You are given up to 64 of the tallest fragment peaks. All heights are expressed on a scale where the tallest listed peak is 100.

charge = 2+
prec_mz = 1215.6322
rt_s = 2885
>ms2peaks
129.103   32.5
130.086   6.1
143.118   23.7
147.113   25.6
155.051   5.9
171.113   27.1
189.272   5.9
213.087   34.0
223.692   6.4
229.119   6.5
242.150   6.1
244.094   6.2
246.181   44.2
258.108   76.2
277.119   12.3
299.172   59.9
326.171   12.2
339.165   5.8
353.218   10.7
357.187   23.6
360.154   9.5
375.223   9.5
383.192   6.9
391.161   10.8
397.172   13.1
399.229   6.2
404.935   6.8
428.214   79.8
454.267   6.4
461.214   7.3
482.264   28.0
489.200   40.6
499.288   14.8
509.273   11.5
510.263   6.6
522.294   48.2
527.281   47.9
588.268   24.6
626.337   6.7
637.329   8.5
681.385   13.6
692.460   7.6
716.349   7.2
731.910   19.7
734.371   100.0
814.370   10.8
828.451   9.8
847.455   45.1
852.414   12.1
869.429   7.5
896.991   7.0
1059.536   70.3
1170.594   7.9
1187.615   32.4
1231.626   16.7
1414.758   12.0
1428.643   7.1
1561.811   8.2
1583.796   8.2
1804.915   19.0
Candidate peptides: {"GLQEVVNEFGGIKPDIPDFEVK": "firm, 99%"}
PTMs: none | Chemical formula: C111H172N26O35 | Calculated mass: 2429.2478 Da | Mass error: +0.8 ppm | Bonds covered: 16 of 21 | From protein: DNA-directed RNA polymerase subunit beta (PF1564, Q8U0M3) | Order not fixed by the main ion series: G1-L2, N7-E8, G10-I12, P14-D15
Identified fragments: 734.371 -> y_6; 428.214 -> b_4; 258.108 -> internal QE; 1059.536 -> y_9; 299.172 -> b_3; 522.294 -> y_4; 527.281 -> b_5; 847.455 -> y_7; 246.181 -> y_2; 489.200 -> internal PDFE; 213.087 -> internal PD; 129.103 -> y_1-H2O; 1187.615 -> y_10; 171.113 -> b_2; 147.113 -> y_1; 588.268 -> internal PDFEV; 143.118 -> a_2; 1804.915 -> y_16; 499.288 -> a_5; 277.119 -> internal EF; 326.171 -> internal PDI; 852.414 -> b_8-NH3; 1414.758 -> y_13; 509.273 -> b_5-H2O; 391.161 -> internal NEF; 375.223 -> y_3; 360.154 -> internal PDF; 637.329 -> y_5; 1561.811 -> y_14; 1583.796 -> b_15; 1170.594 -> y_10-NH3; 869.429 -> b_8; 510.263 -> b_5-NH3; 229.119 -> internal EV; 454.267 -> internal IKPD; 244.094 -> internal NE; 130.086 -> y_1-NH3; 242.150 -> internal LQ

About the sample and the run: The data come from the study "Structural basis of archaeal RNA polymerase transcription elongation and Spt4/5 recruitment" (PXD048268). The sample material stems from Pyrococcus furiosus. Structure-function study of archaeal RNA polymerase and Spt4/5 in Pyrococcus furiosus. Affinity purification-mass spectrometry compared His-tagged RNA polymerase (rpoD-tagged strain) pulldowns with a His-tag-only control strain to identify interacting proteins, four replicates each. Sample conditions: material: His-tag affinity eluate from cell lysate; genotype: His-tagged rpoD (RNA polymerase subunit D); treatment: pulldown bait: His-tagged RNA polymerase; time: 12 hours growth; medium: half-strength SME with yeast extract, peptone, pyruvate; setting: 95 °C, anaerobic. Protease: trypsin. MS used: Q Exactive HF.